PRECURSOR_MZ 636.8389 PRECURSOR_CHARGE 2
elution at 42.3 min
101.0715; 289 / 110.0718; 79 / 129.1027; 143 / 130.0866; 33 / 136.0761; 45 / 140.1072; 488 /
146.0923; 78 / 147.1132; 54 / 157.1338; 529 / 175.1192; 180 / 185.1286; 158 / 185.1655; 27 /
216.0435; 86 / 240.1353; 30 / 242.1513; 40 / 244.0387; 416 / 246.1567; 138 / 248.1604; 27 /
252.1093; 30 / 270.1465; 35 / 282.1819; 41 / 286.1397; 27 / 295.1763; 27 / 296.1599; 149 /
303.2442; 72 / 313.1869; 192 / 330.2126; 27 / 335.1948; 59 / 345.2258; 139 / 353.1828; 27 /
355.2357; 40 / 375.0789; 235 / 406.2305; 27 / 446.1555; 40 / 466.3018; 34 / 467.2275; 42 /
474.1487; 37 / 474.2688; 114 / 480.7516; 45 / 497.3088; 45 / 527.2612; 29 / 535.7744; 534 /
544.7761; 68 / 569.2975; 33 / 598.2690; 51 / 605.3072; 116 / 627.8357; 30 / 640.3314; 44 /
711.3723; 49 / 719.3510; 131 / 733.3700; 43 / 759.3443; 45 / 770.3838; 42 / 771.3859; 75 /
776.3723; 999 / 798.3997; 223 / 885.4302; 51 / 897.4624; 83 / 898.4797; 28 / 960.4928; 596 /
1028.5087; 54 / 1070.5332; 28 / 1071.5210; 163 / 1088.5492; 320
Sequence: AIQK[+56.0262]GNMEVAR
Confidence: very likely
Modified residues: propionylation on K4
Theoretical neutral mass: 1271.6656 Da
Error: -1.9 ppm
Cleavages seen: 9 of 10
Measured neutral mass: 1271.663 Da
Peak labels:
y7 776.3723
y8 960.4928
y9-H2O(2+) 535.7744
a2 157.1338
y9 1088.5492
immonium Q 101.0715
b3 313.1869
y1 175.1192
y9-NH3 1071.5210
b2 185.1286
b3-NH3 296.1599
y3 345.2258
y2 246.1567
y6 719.3510
y5 605.3072
y4 474.2688
y9(2+) 544.7761
y7-NH3 759.3443
y8(2+) 480.7516
b4 497.3088
internal IQ 242.1513
precursor-H2O(2+) 627.8357
y9-H2O 1070.5332
b3-H2O 295.1763

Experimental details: The sample was sourced from Homo sapiens. Sample conditions: strain: U2OS; material: cells (histone gel bands from total extract). Protease: trypsin. MS/MS on Q Exactive HF, fragmentation by HCD.